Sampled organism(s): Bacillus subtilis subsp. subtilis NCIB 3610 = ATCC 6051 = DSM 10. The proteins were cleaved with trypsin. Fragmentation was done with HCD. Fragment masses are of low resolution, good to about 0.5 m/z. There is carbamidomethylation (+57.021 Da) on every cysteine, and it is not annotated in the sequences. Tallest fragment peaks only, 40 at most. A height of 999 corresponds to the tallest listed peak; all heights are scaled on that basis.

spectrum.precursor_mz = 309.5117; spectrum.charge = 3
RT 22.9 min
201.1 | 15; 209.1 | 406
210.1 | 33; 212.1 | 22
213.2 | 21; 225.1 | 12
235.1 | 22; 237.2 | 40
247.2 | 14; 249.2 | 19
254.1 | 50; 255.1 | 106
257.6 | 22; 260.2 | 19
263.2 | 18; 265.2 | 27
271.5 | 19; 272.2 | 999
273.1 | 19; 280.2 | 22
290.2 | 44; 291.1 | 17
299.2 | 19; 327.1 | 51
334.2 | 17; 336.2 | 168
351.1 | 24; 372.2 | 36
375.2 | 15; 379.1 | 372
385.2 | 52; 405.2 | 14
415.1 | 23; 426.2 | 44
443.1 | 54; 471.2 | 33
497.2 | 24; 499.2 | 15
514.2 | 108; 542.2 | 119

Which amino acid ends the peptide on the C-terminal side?
Residue: arginine (R).

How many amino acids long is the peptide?
8 amino acid residues.

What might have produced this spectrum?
{"AHVAYIPR": "highly likely"}

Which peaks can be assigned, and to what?
272.2 = y2+, 385.2 = y3+, 209.1 = b2+, 379.1 = b4+, 542.2 = b5+, 254.1 = y2-H2O+, 255.1 = y2-NH3+, 290.2 = b3-H2O+, 280.2 = a3+, 514.2 = a5+

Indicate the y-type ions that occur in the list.
y2 and y3.